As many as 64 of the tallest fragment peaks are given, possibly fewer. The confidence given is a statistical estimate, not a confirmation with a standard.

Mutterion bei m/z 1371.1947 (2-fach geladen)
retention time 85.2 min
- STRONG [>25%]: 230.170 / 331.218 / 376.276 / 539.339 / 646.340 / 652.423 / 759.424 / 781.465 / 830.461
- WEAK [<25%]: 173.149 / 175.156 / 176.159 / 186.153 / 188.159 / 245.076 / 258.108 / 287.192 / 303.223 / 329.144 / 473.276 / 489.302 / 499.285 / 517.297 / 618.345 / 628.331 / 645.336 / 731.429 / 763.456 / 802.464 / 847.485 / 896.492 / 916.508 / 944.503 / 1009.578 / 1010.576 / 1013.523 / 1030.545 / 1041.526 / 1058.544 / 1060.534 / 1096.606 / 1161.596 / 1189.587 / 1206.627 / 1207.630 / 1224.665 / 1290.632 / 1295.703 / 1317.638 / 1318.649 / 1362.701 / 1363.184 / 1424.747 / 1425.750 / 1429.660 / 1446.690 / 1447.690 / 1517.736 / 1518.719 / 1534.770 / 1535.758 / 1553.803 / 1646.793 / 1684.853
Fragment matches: 376.276 = y1 +K[TMT6plex]; 539.339 = y2 +Y; 652.423 = y3 +I; 781.465 = y4 +E; 896.492 = y5 +D; 1009.578 = y6 +I; 1096.606 = y7 +S; 1224.665 = y8 +Q; 1295.703 = y9 +A; 1424.747 = y10 +E; 331.218 = b1 +[TMT6plex]-T; 517.297 = b2 +W; 646.340 = b3 +E; 759.424 = b4 +L; 830.461 = b5 +A; 944.503 = b6 +N; 1058.544 = b7 +N; 1189.587 = b8 +M; 1317.638 = b9 +Q; 1446.690 = b10 +E; 1517.736 = b11 +A; 763.456 = y4-H2O; 1207.630 = y8-NH3; 499.285 = b2-H2O; 628.331 = b3-H2O; 1041.526 = b7-NH3; 1429.660 = b10-NH3; 303.223 = a1; 489.302 = a2; 618.345 = a3; 731.429 = a4; 802.464 = a5; 916.508 = a6; 1030.545 = a7; 1161.596 = a8; 245.076 = DE internal; 258.108 = QE internal; 329.144 = QEA internal; 230.170 = intact tag; 1010.576 = y6 isotope; 1318.649 = b9 isotope; 1425.750 = y10 isotope; 1447.690 = b10 isotope
ID: [TMT6plex]-TWELANNMQEAQSIDEIYK[TMT6plex] (99%)
Modified residues: a TMT 6/10/11-plex tag on the N-terminus and a TMT 6/10/11-plex tag on K19 | Elemental formula: C115[13C]8H191N27[15N]2O39S | Monoisotopic mass: 2740.3784 Da | Matched intensity: 90% | Backbone bonds with an ion: 18 of 18 | Neutral mass: 2740.375 Da | Stretches of unproven order: none

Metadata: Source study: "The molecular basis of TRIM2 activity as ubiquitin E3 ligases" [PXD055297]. The study covers Homo sapiens and Mus musculus. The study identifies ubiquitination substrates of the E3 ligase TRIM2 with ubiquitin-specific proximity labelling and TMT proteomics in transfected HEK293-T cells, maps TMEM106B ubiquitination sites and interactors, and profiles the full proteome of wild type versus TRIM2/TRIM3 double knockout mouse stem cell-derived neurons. Conditions of this sample: method: TMT isobaric labelling, high pH reversed-phase fractionation, nanoLC-MS/MS DDA; fraction: fraction 11. Protease: trypsin. For these spectra the fragmentation method was HCD.